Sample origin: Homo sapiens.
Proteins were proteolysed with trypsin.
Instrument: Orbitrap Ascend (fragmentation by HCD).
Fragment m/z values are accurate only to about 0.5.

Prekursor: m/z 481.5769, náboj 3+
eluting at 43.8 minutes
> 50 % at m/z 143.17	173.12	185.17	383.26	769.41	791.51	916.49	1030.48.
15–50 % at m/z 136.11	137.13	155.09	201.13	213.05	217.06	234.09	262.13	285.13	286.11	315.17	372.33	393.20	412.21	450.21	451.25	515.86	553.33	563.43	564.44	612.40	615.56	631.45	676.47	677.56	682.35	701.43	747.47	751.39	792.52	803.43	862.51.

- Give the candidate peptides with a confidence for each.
  VLSLNFSEC(cam)HTK(+8) (high, 99%)

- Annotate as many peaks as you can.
  m/z 137.13: y1-H2O
m/z 155.09: y1
m/z 185.17: a2
m/z 372.33: b7-H2O²⁺
m/z 393.20: y3
m/z 515.86: y8²⁺
m/z 553.33: y4
m/z 563.43: y9-H2O²⁺
m/z 682.35: y5
m/z 751.39: y6-H2O
m/z 769.41: y6
m/z 916.49: y7
m/z 1030.48: y8

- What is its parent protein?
  Ras GTPase-activating protein-binding protein 2 (G3BP2, Q9UN86), residues 65 to 76.